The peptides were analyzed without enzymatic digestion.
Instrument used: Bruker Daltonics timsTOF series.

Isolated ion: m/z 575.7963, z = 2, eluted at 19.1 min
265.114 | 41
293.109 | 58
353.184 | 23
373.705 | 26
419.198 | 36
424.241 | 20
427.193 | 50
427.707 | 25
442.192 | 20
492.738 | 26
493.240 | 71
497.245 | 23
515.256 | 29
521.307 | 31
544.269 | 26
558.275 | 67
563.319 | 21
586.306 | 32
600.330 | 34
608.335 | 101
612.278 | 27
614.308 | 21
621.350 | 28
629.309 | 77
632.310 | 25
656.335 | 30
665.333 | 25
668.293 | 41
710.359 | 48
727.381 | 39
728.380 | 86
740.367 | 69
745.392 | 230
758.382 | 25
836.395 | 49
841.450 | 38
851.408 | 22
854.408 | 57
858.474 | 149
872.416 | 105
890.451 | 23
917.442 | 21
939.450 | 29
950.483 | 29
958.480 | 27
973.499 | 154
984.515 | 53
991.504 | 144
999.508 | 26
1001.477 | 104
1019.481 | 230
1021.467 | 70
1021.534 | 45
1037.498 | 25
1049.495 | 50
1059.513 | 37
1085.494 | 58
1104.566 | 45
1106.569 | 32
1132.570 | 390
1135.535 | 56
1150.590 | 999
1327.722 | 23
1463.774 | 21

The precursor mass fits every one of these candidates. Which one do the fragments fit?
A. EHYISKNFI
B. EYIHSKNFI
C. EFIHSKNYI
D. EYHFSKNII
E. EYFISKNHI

B.

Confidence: 99%
Assigned peaks: 265.114 = a2, 293.109 = b2, 353.184 = internal-HSK, 427.707 = b7-H2O²⁺, 521.307 = y4, 608.335 = y5, 612.278 = b5-H2O, 727.381 = y6-H2O, 740.367 = b6-H2O, 745.392 = y6, 758.382 = b6, 841.450 = y7-NH3, 854.408 = b7-H2O, 858.474 = y7, 872.416 = b7, 1001.477 = b8-H2O, 1019.481 = b8, 1021.534 = y8, 1150.590 = precursor